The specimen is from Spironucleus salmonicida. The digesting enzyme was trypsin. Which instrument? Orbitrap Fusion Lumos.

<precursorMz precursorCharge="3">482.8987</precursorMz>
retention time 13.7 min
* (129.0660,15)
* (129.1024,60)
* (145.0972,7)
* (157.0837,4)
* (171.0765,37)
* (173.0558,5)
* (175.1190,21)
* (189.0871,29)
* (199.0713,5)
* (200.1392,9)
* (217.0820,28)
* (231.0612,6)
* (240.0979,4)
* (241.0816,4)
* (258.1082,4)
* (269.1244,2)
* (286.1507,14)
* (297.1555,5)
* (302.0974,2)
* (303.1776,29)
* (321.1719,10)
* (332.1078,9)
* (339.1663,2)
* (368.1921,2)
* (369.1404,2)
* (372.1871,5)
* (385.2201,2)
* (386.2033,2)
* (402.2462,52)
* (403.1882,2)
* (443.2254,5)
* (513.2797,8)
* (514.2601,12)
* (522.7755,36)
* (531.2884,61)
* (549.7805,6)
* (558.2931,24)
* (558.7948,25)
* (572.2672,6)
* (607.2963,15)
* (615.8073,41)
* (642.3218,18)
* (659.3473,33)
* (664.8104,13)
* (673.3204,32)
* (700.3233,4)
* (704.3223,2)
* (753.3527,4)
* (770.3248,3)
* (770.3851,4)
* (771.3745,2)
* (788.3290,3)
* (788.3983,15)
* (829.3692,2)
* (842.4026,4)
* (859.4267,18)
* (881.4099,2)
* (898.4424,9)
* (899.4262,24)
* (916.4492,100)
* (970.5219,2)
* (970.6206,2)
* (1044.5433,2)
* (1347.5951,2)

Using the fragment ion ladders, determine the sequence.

Charge 3+ and m/z 482.8987 put the neutral mass of the precursor at 1445.674 Da.

In the y series, reading runs from the C-terminus and begins at water plus a proton (19.018):
y1 175.1190: +156.1012 = R
y2 303.1776: +128.0586 = Q
y3 402.2462: +99.0686 = V
y4 531.2884: +129.0422 = E
y5 659.3473: +128.0589 = Q
y7 859.4267: +200.0794 = perhaps A + E, or C + P (order unknown)
y8 916.4492: +57.0225 = G
y9 1044.5433: +128.0941 = K
The whole peptide (MH+) lies 402.14 above the last y ion, matching a gap of unknown composition

b ions: N-terminus first, starting mass one proton (1.007):
b2 217.0820: +216.0747 = perhaps C + L/I, or D + T, or E + S (order unknown)
b3 332.1078: +115.0258 = D

Joining the ladders at b 332.1078 and y 1044.5433: 71.04 = A

That gives <216.0747>DAKG<200.0794>QEVQR; these steps do not settle the rest.

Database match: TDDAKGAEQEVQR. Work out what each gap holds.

- TD: calculated 216.075, observed 216.0747
- AE: calculated 200.080, observed 200.0794
Whole peptide: calculated 1445.675 Da, measured 1445.674.

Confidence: almost certain
Peak assignments: 175.1190 -> y1 +R; 303.1776 -> y2 +Q; 402.2462 -> y3 +V; 531.2884 -> y4 +E; 659.3473 -> y5 +Q; 859.4267 -> y7 +AE; 916.4492 -> y8 +G; 1044.5433 -> y9 +K; 522.7755 -> y9^2; 558.2931 -> y10^2 +A; 615.8073 -> y11^2 +D; 673.3204 -> y12^2 +D; 217.0820 -> b2 +TD; 332.1078 -> b3 +D; 286.1507 -> y2-17; 385.2201 -> y3-17; 513.2797 -> y4-18; 514.2601 -> y4-17; 642.3218 -> y5-17; 321.1719 -> y5-18^2; 770.3851 -> y6-18; 842.4026 -> y7-17; 898.4424 -> y8-18; 899.4262 -> y8-17; 549.7805 -> y10-17^2; 607.2963 -> y11-17^2; 664.8104 -> y12-17^2; 199.0713 -> b2-18; 770.3248 -> b8-18; 189.0871 -> a2; 129.0660 -> int GA; 200.1392 -> int AK; 231.0612 -> int DD; 240.0979 -> int EQ-18; 258.1082 -> int EQ; 302.0974 -> int DDA; 372.1871 -> int DAKG; 386.2033 -> int KGAE; 558.7948 -> y10^2 iso1